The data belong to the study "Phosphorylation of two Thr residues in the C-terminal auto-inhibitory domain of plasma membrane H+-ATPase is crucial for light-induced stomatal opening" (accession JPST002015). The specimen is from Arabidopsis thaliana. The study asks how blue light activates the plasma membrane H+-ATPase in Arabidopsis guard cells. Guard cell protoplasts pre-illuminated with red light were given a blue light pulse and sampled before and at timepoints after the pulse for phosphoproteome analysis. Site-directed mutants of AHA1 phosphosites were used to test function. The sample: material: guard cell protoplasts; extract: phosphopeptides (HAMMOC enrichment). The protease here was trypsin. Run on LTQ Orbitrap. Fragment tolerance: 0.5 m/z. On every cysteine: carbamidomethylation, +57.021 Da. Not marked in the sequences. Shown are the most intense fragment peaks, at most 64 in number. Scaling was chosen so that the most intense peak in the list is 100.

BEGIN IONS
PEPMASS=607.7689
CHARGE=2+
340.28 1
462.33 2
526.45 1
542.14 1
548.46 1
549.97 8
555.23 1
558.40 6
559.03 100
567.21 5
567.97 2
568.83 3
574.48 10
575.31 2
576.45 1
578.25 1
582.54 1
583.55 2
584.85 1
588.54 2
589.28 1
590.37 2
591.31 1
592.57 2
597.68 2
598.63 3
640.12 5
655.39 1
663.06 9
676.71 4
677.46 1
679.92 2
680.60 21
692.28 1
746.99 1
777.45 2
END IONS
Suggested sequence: RGGS(+79.97)WELSSR
Confidence in the match: 90%
Chemical formula: C47H76N17O19P | Calculated mass: 1213.5241 Da | Error: -0.7 ppm | Matched intensity: 55% | Bond coverage: 0 of 9 | Order not fixed by the main ion series: R1-R10
Annotated peaks: b4-H3PO4 (340.28); precursor-H3PO4++ (559.03); y5-NH3 (574.48); y5-NH3 iso1 (575.31); b6-H3PO4 (655.39)